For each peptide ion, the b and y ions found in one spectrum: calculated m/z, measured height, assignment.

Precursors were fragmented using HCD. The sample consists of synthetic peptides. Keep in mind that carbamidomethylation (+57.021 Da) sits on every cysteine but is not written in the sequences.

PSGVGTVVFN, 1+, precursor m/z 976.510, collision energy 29
844.456 | 19 b9
697.388 | 69 b8
598.320 | 100 b7
499.251 | 50 b6
398.203 | 39 b5
379.198 | 11 y3
341.182 | 85 b4
280.129 | 23 y2
242.114 | 35 b3
185.092 | 10 b2

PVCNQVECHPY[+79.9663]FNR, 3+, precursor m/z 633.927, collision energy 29
1301.513 | 6 y9
1202.445 | 7 y8
1124.461 | 3 b9
1073.402 | 7 y7
913.372 | 9 y6
901.861 | 34 y13++
852.326 | 100 y12++
827.372 | 2 b7
776.313 | 50 y5
772.311 | 25 y11++
715.290 | 2 y10++
651.260 | 16 y9++
601.726 | 3 y8++
599.261 | 2 b5
562.734 | 5 b9++
537.205 | 3 y7++
457.189 | 7 y6++
388.660 | 17 y5++
357.159 | 7 b3
197.128 | 22 b2
175.119 | 7 y1

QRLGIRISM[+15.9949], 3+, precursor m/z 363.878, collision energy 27
692.376 | 6 y6
635.354 | 7 y5
568.357 | 5 b5
522.270 | 55 y4
481.284 | 7 y8++
462.791 | 73 b8++
455.272 | 65 b4
419.275 | 32 b7++
366.169 | 2 y3
362.732 | 100 b6++
285.167 | 8 b2
253.085 | 14 y2
228.140 | 4 b4++
166.053 | 73 y1
143.087 | 1 b2++

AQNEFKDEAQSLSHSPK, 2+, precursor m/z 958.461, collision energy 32
1672.756 | 29 b15
1585.724 | 22 b14
1473.733 | 66 y13
1448.665 | 18 b13
1361.633 | 16 b12
1326.665 | 67 y12
1198.570 | 100 y11
1161.517 | 11 b10
1083.543 | 64 y10
1033.458 | 15 b9
962.421 | 27 b8
954.500 | 39 y9
922.942 | 8 y16++
885.408 | 19 b16++
883.463 | 32 y8
858.913 | 67 y15++
836.882 | 98 b15++
833.379 | 39 b7
801.892 | 26 y14++
793.366 | 21 b14++
755.405 | 40 y7
737.370 | 50 y13++
718.352 | 12 b6
668.373 | 18 y6
663.836 | 9 y12++
590.257 | 31 b5
581.262 | 7 b10++
555.289 | 60 y5
468.257 | 32 y4
443.188 | 71 b4
331.198 | 97 y3
314.146 | 39 b3
244.166 | 98 y2
200.103 | 85 b2
147.113 | 23 y1

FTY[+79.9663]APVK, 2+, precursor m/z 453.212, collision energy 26
758.348 | 94 y6
660.243 | 3 b5
657.301 | 100 y5
563.190 | 13 b4
492.153 | 4 b3
414.271 | 11 y4
379.678 | 10 y6++
343.234 | 21 y3
249.123 | 20 b2
147.113 | 15 y1

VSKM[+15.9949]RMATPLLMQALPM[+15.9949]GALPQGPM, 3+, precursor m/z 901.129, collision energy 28
1687.906 | 10 b15
1244.685 | 3 b11
1228.138 | 15 b23++
1199.628 | 17 b22++
1131.601 | 5 b10
1127.559 | 3 y11
1087.072 | 54 b20++
1030.530 | 23 b19++
1014.475 | 17 y10
995.011 | 6 b18++
966.501 | 4 b17++
921.464 | 8 b8
844.456 | 22 b15++
787.914 | 19 b14++
770.387 | 2 y8
752.396 | 11 b13++
688.367 | 9 b12++
642.328 | 7 y6
622.846 | 11 b11++
566.304 | 4 b10++
529.244 | 100 y5
461.236 | 2 b8++
432.191 | 3 y4
304.133 | 35 y3
247.111 | 55 y2
150.058 | 3 y1

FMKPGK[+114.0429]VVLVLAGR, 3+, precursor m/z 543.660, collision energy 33
1222.763 | 2 y11
1125.710 | 2 y10
1114.644 | 2 b9
1001.560 | 8 b8
902.492 | 14 b7
826.551 | 12 y8
803.423 | 8 b6
741.453 | 7 y13++
727.482 | 42 y7
675.933 | 28 y12++
628.414 | 100 y6
611.885 | 28 y11++
607.360 | 1 b10++
557.826 | 4 b9++
515.330 | 84 y5
501.284 | 6 b8++
451.749 | 8 b7++
416.262 | 64 y4
407.211 | 4 b3
402.215 | 3 b6++
303.178 | 22 y3
279.116 | 12 b2
232.140 | 7 y2
208.634 | 1 y4++
175.119 | 6 y1

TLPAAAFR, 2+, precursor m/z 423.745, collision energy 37
632.352 | 76 y6
535.299 | 100 y5
464.262 | 66 y4
393.224 | 10 y3
322.187 | 6 y2
316.679 | 14 y6++
215.139 | 16 b2
175.119 | 52 y1

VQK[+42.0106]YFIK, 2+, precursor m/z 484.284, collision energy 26
868.493 | 35 y6
821.456 | 2 b6
740.434 | 100 y5
708.372 | 4 b5
570.329 | 21 y4
561.303 | 3 b4
434.750 | 27 y6++
407.265 | 11 y3
398.240 | 11 b3
370.721 | 1 y5++
260.197 | 9 y2
228.134 | 31 b2
147.113 | 19 y1

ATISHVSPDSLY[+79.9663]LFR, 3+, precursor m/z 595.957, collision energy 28
1276.597 | 5 y10
1177.529 | 16 y9
1090.497 | 17 y8
995.479 | 22 b10
993.444 | 17 y7
908.447 | 15 b9
878.417 | 27 y6
807.390 | 19 y13++
791.385 | 24 y5
750.848 | 16 y12++
707.332 | 5 y11++
696.367 | 44 b7
678.301 | 100 y4
609.336 | 14 b6
545.752 | 27 y8++
510.267 | 5 b5
439.712 | 14 y6++
435.271 | 27 y3
396.196 | 17 y5++
322.187 | 29 y2
175.119 | 14 y1
173.092 | 13 b2

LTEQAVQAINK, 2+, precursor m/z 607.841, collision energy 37
1101.590 | 5 y10
1000.542 | 10 y9
871.500 | 13 y8
841.441 | 2 b8
743.441 | 35 y7
672.404 | 31 y6
642.346 | 2 b6
573.336 | 36 y5
543.277 | 5 b5
472.240 | 4 b4
445.277 | 55 y4
374.240 | 36 y3
344.182 | 4 b3
336.706 | 2 y6++
261.156 | 100 y2
215.139 | 41 b2
147.113 | 19 y1

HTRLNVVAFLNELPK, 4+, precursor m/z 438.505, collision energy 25
1038.584 | 2 b9
891.516 | 16 b8
820.479 | 2 b7
721.410 | 2 b6
713.419 | 6 y6
697.881 | 2 b12++
633.359 | 4 b11++
600.335 | 34 y5
576.338 | 6 b10++
519.796 | 54 b9++
486.292 | 8 y4
446.262 | 100 b8++
410.743 | 16 b7++
361.209 | 9 b6++
357.250 | 7 y3
300.671 | 3 y5++
244.166 | 27 y2
147.113 | 3 y1

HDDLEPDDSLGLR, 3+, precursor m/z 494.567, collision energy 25
1024.385 | 6 b9
937.353 | 4 b8
872.447 | 32 y8
822.326 | 4 b7
775.394 | 22 y7
660.367 | 26 y6
610.247 | 100 b5
545.341 | 19 y5
512.696 | 3 b9++
481.204 | 43 b4
458.309 | 17 y4
436.727 | 100 y8++
388.201 | 2 y7++
368.120 | 11 b3
345.224 | 40 y3
288.203 | 2 y2
253.093 | 6 b2
229.658 | 1 y4++
175.119 | 5 y1

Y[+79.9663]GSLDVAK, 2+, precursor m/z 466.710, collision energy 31
689.383 | 95 y7
632.361 | 66 y6
616.201 | 5 b5
545.329 | 42 y5
432.245 | 74 y4
388.090 | 52 b3
317.218 | 47 y3
301.058 | 58 b2
218.150 | 100 y2
147.113 | 52 y1